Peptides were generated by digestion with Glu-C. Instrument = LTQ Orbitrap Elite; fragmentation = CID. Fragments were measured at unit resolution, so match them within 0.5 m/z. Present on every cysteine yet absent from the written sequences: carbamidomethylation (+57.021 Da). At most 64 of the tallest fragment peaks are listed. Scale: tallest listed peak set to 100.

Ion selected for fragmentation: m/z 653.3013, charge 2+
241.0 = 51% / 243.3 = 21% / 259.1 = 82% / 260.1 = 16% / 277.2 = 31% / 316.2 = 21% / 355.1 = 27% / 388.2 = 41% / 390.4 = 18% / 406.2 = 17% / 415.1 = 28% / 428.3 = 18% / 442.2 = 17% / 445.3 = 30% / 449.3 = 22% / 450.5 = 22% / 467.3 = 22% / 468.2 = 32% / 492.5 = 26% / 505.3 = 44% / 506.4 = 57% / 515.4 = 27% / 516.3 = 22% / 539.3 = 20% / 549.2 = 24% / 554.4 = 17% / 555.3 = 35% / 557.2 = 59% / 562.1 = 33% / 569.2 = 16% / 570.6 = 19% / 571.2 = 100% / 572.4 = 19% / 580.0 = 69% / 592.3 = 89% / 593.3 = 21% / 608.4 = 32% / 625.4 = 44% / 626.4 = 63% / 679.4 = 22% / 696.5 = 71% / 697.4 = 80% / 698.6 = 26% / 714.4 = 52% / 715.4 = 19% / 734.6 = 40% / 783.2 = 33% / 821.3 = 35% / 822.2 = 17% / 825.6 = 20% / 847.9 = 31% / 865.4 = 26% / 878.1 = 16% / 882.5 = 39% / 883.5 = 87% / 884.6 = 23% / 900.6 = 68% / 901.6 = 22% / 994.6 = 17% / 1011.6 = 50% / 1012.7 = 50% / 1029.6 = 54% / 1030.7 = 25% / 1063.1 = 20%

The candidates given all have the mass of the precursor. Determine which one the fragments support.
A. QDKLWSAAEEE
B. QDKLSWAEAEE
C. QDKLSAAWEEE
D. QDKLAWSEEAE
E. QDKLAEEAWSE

QDKLSAAWEEE (C). Match counts for b and y ions: 9 for A, 8 for B, 12 for C, 3 for D and 3 for E.

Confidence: 99%
Assignments:
277.2 y2 +EE
406.2 y3 +E
592.3 y4 +W
734.6 y6 +AA
821.3 y7 +S
714.4 b7
900.6 b8 +W
1029.6 b9 +E
355.1 b3-NH3
467.3 b4-H2O
468.2 b4-NH3
554.4 b5-H2O
696.5 b7-H2O
593.3 y4 13C
715.4 b7 13C
822.2 y7 13C
901.6 b8 13C
1030.7 b9 13C